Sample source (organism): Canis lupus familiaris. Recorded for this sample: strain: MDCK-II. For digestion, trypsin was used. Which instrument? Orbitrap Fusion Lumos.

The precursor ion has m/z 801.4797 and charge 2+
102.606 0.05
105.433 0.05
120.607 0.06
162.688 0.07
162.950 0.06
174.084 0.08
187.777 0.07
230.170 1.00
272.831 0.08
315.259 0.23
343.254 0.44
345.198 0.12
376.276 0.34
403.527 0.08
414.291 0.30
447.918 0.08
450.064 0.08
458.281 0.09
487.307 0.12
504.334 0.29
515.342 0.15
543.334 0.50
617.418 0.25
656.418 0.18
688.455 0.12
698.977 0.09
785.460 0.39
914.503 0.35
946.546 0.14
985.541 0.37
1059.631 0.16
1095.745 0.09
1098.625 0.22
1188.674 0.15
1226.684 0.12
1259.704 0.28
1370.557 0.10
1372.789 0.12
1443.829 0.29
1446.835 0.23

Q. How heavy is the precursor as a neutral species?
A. With 1.00728 as the proton mass, (m/z − 1.00728) × 2 = 1600.945 Da.

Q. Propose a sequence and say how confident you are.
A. [TMT6plex]-LAELEEALQK[TMT6plex]
Confidence: confident, 99%
Other possibilities: -

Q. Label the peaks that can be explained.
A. tag ion at 230.170, a1 at 315.259, b1 at 343.254, y1 at 376.276, b2 at 414.291, y2-NH3 at 487.307, y2 at 504.334, a3 at 515.342, b3 at 543.334, y3 at 617.418, b4 at 656.418, y4 at 688.455, b5 at 785.460, b6 at 914.503, y6 at 946.546, b7 at 985.541, y7 at 1059.631, b8 at 1098.625, y8 at 1188.674, b9 at 1226.684, y9 at 1259.704

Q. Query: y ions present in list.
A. y1, y2, y3, y4, y6, y7, y8 and y9.